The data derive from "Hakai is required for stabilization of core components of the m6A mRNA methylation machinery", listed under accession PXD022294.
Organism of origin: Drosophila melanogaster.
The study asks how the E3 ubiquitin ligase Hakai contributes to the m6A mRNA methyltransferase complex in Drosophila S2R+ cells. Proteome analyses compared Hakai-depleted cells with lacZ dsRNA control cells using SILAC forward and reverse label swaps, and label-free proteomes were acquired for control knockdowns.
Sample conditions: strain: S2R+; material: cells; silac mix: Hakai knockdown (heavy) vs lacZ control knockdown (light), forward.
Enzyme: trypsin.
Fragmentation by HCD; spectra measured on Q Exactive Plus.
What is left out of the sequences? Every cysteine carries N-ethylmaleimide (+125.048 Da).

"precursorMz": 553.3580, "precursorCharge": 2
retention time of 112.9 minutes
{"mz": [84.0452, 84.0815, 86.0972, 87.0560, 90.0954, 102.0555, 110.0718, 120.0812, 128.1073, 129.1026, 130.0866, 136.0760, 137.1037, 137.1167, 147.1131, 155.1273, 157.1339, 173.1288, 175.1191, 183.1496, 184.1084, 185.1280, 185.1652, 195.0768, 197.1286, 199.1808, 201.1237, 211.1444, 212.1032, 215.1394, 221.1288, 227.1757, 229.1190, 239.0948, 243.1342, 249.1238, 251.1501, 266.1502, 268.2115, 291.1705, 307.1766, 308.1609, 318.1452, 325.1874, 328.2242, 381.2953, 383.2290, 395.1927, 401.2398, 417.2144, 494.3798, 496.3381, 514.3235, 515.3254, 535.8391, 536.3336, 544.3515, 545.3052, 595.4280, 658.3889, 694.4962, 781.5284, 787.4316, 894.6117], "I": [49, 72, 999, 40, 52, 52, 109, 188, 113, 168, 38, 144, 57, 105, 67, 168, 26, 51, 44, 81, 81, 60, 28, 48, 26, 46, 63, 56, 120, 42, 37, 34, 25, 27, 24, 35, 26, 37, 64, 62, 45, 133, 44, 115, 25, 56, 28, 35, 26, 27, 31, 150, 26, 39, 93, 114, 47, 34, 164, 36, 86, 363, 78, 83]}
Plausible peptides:
  NPLSVTILIK(+8.01)	confident, 99%
Mods: a heavy SILAC label on K10
Chemical formula: C45[13C]6H92N10[15N]2O14
Monoisotopic mass: 1104.6998 Da
Precursor error: +1.5 ppm
Share of listed intensity explained: 62%
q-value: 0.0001
Protein match: Chaperonin containing TCP1 subunit 6 (CCT6, Q9VXQ5)
Measured neutral mass: 1104.701 Da
Fragment ions: 86.0972 [imm. L/I] | 781.5284 [y7] | 155.1273 [y1] | 595.4280 [y5] | 496.3381 [y9++] | 308.1609 [b3-NH3] | 212.1032 [b2] | 325.1874 [b3] | 137.1167 [y1-H2O] | 694.4962 [y6] | 894.6117 [y8] | 183.1496 [internal-PL-CO] | 184.1084 [a2] | 268.2115 [y2] | 201.1237 [internal-LS] | 211.1444 [internal-PL] | 381.2953 [y3] | 173.1288 [internal-LS-CO] | 195.0768 [b2-NH3] | 544.3515 [p-H2O++] | 199.1808 [internal-IL-CO] | 307.1766 [b3-H2O] | 215.1394 [internal-TI] | 87.0560 [a1] | 395.1927 [b4-NH3] | 227.1757 [internal-IL] | 494.3798 [y4] | 401.2398 [internal-LSVT] | 197.1286 [internal-TI-H2O] | 328.2242 [internal-TIL]